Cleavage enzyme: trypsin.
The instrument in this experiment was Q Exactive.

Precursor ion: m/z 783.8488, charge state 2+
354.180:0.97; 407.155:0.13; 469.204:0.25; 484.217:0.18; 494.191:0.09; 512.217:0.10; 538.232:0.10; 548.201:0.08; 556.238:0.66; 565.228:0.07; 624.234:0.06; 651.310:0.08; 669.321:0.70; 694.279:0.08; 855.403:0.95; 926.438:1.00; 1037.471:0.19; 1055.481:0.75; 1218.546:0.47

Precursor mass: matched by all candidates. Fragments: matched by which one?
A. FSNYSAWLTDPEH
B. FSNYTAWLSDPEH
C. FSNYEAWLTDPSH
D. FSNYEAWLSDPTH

D, peptide FSNYEAWLSDPTH. Totals of matched b and y ions: 3 for A, 3 for B, 7 for C and 9 for D.

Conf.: 0.99
Peak labels:
354.180  y3
407.155  internal NYE
469.204  y4
484.217  a4
494.191  internal SNYE
512.217  b4
538.232  y5-H2O
556.238  y5
624.234  b5-NH3
651.310  y6-H2O
669.321  y6
694.279  b6-H2O
855.403  y7
926.438  y8
1037.471  y9-H2O
1055.481  y9
1218.546  y10